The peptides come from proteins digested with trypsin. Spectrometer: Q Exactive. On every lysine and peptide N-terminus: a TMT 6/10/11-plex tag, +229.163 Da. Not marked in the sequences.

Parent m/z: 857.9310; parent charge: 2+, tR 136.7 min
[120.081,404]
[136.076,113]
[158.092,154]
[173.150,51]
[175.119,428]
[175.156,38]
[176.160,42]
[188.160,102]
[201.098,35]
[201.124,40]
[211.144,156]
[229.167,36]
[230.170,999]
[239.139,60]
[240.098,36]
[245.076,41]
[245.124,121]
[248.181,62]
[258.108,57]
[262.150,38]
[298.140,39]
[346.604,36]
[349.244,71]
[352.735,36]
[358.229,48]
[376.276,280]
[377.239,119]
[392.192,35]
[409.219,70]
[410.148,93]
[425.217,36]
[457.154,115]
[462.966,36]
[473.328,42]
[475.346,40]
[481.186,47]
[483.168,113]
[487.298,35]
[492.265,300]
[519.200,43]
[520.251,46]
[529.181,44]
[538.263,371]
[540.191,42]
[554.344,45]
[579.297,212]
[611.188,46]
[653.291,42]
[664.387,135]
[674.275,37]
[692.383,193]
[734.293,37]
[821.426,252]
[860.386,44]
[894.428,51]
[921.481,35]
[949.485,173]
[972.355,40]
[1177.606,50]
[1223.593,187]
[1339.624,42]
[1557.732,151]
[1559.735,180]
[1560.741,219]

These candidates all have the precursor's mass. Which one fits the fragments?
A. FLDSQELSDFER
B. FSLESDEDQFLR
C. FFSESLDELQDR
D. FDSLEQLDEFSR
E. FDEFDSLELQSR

D - FDSLEQLDEFSR. Series b and y, matched ions: 5 for A, 2 for B, 2 for C, 13 for D and 5 for E.

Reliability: almost certain, 99%
Identified fragments:
- 175.119: y(1) +R
- 262.150: y(2) +S
- 409.219: y(3) +F
- 538.263: y(4) +E
- 653.291: y(5) +D
- 894.428: y(7) +QL
- 1223.593: y(10) +SLE
- 377.239: b(1) +F
- 492.265: b(2) +D
- 579.297: b(3) +S
- 692.383: b(4) +L
- 821.426: b(5) +E
- 949.485: b(6) +Q
- 158.092: y(1)-NH3
- 245.124: y(2)-NH3
- 392.192: y(3)-NH3
- 520.251: y(4)-H2O
- 349.244: a(1)
- 664.387: a(4)
- 201.124: int SL
- 240.098: int EQ-H2O
- 245.076: int DE
- 258.108: int EQ
- 120.081: imm F
- 230.170: tag ion